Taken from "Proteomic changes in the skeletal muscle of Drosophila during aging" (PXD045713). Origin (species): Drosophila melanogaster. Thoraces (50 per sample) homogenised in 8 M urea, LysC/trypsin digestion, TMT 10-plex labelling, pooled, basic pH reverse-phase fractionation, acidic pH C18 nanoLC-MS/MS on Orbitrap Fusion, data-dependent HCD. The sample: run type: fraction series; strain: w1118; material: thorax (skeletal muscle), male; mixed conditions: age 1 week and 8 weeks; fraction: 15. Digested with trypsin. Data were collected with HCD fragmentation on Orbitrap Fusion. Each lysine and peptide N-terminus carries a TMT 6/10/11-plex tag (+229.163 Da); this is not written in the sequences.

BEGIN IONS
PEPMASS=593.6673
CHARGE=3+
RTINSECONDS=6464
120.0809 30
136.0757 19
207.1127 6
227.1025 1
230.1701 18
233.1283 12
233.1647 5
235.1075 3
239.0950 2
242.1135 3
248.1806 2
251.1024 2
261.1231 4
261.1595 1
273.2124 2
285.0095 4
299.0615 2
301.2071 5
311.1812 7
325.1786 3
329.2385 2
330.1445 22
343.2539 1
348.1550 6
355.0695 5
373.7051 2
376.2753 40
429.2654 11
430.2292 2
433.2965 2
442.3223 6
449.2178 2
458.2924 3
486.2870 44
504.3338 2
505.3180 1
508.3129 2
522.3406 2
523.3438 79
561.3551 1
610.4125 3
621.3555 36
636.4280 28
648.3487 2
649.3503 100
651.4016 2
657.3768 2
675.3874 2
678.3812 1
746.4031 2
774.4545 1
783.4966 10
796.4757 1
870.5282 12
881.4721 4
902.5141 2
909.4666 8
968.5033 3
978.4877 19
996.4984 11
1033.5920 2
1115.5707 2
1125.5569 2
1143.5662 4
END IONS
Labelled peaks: 649.35 [b4], 523.34 [y2], 486.29 [b3], 376.28 [y1], 621.36 [a4], 120.08 [immonium F], 636.43 [y3], 330.14 [int(PYS-H2O)], 136.08 [immonium Y], 978.49 [b7-H2O], 230.17 [intact tag], 870.53 [y5], 233.13 [int(YP-CO)], 996.50 [b7], 429.27 [b2], 783.50 [y4], 909.47 [b6], 207.11 [int(SF-CO)], 348.16 [int(PYS)], 233.16 [int(FL-CO)], 301.21 [b1], 261.12 [int(YP)], 881.47 [a6], 1143.57 [b8], 235.11 [int(SF)], 458.29 [a3], 968.50 [a7], 1115.57 [a8], 746.40 [b5], 1033.59 [y6], 273.21 [a1], 1125.56 [b8-H2O], 251.10 [int(YS)], 261.16 [int(FL)]
Proposed peptide: AQGYPYSFLFK (99%)
Mods: only the fixed ones; Formula: C82[13C]8H129N15[15N]2O20; Error: -0.5 ppm; Explained intensity: 89%; Protein: GH11935p (Ostgamma, Q8SY53); Protein positions: 320-330